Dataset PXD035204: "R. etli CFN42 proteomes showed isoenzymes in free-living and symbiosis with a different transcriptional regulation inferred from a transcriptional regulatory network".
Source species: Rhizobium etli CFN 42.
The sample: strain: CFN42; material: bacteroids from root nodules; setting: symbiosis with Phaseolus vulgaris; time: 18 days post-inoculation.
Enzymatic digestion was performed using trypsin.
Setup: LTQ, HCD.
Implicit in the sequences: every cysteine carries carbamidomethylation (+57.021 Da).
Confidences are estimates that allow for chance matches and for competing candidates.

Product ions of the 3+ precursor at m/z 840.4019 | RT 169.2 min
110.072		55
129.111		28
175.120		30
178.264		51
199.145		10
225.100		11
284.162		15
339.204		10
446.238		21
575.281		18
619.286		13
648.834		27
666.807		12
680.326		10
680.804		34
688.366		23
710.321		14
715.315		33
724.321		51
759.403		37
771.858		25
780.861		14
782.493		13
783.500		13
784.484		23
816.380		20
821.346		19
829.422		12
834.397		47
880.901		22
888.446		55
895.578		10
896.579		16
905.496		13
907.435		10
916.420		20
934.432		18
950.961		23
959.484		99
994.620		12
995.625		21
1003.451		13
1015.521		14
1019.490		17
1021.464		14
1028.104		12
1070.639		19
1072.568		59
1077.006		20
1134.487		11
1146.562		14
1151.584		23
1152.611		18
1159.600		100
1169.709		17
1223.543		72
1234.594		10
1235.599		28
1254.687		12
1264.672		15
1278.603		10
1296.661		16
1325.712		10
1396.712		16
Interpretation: (-17.03)-QAAIDHSDISMAHSLAEALEAAER (prob. 99%)
Bond coverage: 16 of 23
Taxon: Rhizobium etli
Assignments:
110.072	Imm-H
175.120	y1
225.100	int HS
446.238	y4
575.281	y5
619.286	b6
648.834	y12++
680.804	b13++
688.366	y6
715.315	b14-H2O++
724.321	b14++
759.403	y7
771.858	b15-H2O++
780.861	b15++
816.380	b16++
821.346	b8
834.397	prec-H2O+++
880.901	b17++
888.446	y8
916.420	b18++
934.432	b9
950.961	y18++
959.484	y9
1003.451	b10-H2O
1019.490	y19++
1021.464	b10
1072.568	y10
1077.006	y20++
1134.487	b11-H2O
1159.600	y11
1223.543	b12
1296.661	y12